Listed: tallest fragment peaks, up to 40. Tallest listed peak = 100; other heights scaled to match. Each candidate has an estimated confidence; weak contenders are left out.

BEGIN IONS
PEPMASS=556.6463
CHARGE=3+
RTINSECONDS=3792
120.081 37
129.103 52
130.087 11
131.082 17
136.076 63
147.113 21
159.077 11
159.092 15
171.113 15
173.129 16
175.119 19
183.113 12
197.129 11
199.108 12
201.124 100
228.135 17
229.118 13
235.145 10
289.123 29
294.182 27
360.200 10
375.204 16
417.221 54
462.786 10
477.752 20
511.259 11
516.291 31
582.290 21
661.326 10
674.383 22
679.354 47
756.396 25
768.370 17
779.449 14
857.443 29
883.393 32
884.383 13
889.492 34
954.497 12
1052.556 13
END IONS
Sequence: INFLKYPIYVGANR [0.99]
Mods: none | Calculated mass: 1666.9195 Da | Error: -1.5 ppm | Intensity explained: 37% | Cleavages seen: 9 of 13 | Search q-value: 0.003 | Observed mass: 1666.917 Da | Residues whose order the peaks leave open: I1-N2, L4-K5, P7-I8, A12-N13
Identified fragments:
  120.081 Imm-F
  136.076 Imm-Y
  175.119 y1+
  228.135 b2+
  360.200 y3+
  375.204 b3+
  417.221 y4+
  516.291 y5+
  679.354 y6+
  779.449 b6+
  889.492 y8+
  1052.556 y9+

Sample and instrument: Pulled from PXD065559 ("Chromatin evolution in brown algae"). Nuclei isolation and acid extraction of histones, TCA precipitation, short run on 14% SDS-PAGE, in-gel trypsin digestion; nanoLC-MS/MS on C18 with Orbitrap Astral (DDA, HCD) or Orbitrap Exploris 480. Recorded for this sample: organism: Undaria pinnatifida; medium: Provasoli enriched seawater; extract: acid-extracted histones, in-gel trypsin digest; method: Orbitrap Astral, data-dependent acquisition. The protein sample was treated with trypsin for digestion. MS2 fragmentation method: HCD.